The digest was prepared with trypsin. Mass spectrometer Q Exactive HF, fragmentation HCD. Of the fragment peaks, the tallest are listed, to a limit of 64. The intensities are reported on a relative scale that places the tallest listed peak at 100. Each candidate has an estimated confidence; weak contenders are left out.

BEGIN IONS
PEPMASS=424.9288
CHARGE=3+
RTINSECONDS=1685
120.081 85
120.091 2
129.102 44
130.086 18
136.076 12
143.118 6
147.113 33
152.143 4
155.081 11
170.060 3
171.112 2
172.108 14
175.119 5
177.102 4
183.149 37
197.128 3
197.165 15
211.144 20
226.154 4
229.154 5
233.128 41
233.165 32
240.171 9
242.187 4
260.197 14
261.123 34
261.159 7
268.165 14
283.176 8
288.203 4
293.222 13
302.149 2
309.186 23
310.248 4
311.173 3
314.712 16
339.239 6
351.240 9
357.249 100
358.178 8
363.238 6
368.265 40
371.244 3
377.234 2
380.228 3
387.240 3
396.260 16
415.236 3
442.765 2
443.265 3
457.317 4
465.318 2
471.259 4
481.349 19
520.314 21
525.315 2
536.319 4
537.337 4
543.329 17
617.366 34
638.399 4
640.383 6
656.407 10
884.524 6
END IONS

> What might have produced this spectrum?
FLKPGIPYPIK
Confidence: firm

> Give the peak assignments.
Imm-F 120.081
y1-H2O 129.102
y1-NH3 130.086
Imm-Y 136.076
internal-GI-CO 143.118
y1 147.113
internal-PG 155.081
internal-GI 171.112
internal-IP-CO 183.149
internal-IP 211.144
internal-KP 226.154
internal-PY-CO 233.128
a2 233.165
y2-H2O 242.187
y2 260.197
internal-PY 261.123
b2 261.159
internal-PGI 268.165
internal-KPG 283.176
y5++ 309.186
y3-H2O 339.239
y3 357.249
internal-PYP 358.178
b3-H2O 371.244
b7++ 377.234
internal-LKPG 396.260
y8++ 442.765
internal-IPYP 471.259
y4 520.314
b5-H2O 525.315
b5 543.329
y5 617.366
b6-H2O 638.399
b6 656.407
y8 884.524

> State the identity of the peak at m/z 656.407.
You are looking at b6 at m/z 656.407, which corresponds to the first 6 residues (FLKPGI), charge 1+.

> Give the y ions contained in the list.
y1, y2, y3, y4, y5 and y8.

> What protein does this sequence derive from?
Complement C5 (C5, P01031), residues 362 to 372.

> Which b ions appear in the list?
b2, b5, b6 and b7.